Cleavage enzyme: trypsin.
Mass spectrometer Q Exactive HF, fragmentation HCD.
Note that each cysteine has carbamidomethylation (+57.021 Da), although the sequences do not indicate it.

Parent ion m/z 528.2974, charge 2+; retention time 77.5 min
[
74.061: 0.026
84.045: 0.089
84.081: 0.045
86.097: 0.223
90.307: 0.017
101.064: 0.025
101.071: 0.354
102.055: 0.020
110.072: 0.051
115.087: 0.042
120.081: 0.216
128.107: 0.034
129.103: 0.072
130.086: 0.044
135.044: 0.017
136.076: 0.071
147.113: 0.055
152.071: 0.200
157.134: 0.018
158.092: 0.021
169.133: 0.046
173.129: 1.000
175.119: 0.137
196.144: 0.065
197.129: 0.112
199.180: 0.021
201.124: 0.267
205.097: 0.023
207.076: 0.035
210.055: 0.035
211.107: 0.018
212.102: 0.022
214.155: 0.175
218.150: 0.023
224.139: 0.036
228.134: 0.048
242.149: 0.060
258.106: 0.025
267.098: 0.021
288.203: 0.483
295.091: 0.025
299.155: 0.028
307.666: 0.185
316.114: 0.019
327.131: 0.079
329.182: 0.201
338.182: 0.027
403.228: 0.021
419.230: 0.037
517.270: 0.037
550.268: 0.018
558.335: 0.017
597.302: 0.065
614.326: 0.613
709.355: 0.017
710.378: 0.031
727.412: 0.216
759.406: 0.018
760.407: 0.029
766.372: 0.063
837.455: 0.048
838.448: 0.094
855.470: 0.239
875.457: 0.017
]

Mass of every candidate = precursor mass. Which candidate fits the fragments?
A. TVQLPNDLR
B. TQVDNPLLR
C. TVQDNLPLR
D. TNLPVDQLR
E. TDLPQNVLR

Chosen: A (TVQLPNDLR). The b and y ion matches total 10 for A, 4 for B, 6 for C, 4 for D and 2 for E.

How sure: secure
Ions assigned: a(1) at 74.06 | imm. Q-NH3 at 84.05 | imm. L/I at 86.10 | imm. Q at 101.07 | y(1)-NH3 at 158.09 | a(2) at 173.13 | y(1) at 175.12 | b(2) at 201.12 | int(PN) at 212.10 | int(QL-CO) at 214.16 | int(VQ) at 228.13 | int(QL) at 242.15 | y(2) at 288.20 | y(5)-NH3^2+ at 299.16 | y(5)^2+ at 307.67 | int(PND) at 327.13 | b(3) at 329.18 | y(3) at 403.23 | y(7)-H2O^2+ at 419.23 | y(4) at 517.27 | y(5)-NH3 at 597.30 | y(5) at 614.33 | y(6)-NH3 at 710.38 | y(6) at 727.41 | y(7)-H2O at 837.46 | y(7)-NH3 at 838.45 | y(7) at 855.47